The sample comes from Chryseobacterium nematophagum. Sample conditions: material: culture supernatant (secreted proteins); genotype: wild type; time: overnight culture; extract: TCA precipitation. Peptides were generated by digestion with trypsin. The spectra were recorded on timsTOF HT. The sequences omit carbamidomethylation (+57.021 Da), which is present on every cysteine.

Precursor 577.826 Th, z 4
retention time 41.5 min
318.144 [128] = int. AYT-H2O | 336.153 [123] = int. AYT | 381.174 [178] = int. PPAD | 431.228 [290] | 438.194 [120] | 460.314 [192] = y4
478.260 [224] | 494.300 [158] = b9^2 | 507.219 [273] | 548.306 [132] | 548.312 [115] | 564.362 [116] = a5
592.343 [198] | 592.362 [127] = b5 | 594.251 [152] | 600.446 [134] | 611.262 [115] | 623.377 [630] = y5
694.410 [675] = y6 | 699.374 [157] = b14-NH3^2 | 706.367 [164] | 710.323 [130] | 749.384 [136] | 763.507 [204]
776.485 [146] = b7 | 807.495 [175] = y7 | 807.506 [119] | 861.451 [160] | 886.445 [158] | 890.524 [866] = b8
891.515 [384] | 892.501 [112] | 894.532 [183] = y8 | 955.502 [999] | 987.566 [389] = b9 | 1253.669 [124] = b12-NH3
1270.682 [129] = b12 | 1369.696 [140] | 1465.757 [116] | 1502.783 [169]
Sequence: VKVQHIANPPADGSSIAYTLVK
Estimated probability: 90%
Modifications: none
Chemical formula: C104H170N28O31
Explained intensity: 49%
Bonds covered: 10 of 21
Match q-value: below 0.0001
Observed mass: 2307.275 Da
Residues whose order the peaks leave open: V1-H5, I6-A7, P10-D12, G13-S14, T19-K22